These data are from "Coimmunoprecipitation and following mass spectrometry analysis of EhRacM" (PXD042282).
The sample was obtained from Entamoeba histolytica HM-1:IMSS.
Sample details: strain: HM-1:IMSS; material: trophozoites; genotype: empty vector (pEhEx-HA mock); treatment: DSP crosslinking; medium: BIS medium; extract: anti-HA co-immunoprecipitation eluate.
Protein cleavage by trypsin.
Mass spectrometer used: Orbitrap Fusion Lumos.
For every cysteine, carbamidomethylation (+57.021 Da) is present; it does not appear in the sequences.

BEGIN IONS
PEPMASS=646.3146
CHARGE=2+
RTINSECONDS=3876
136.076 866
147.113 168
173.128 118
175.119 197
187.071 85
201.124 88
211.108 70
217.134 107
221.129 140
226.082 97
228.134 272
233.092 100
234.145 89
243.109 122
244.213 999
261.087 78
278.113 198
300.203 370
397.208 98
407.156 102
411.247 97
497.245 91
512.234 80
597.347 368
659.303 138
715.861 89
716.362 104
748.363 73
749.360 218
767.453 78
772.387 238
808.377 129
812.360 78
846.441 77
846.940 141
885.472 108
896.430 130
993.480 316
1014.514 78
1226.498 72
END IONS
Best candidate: YNEILFDYSK 99%
PTMs: none; Error: +1.1 ppm; Bond coverage: 8 of 9; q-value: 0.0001; Measured neutral mass: 1290.615 Da; Residues whose order the peaks leave open: Y1-N2
Peaks accounted for:
mz,ion
136.076,immonium Y
147.113,y(1)+
234.145,y(2)+
261.087,b(2)-NH3+
278.113,b(2)+
397.208,y(3)+
407.156,b(3)+
512.234,y(4)+
659.303,y(5)+
772.387,y(6)+
885.472,y(7)+
1014.514,y(8)+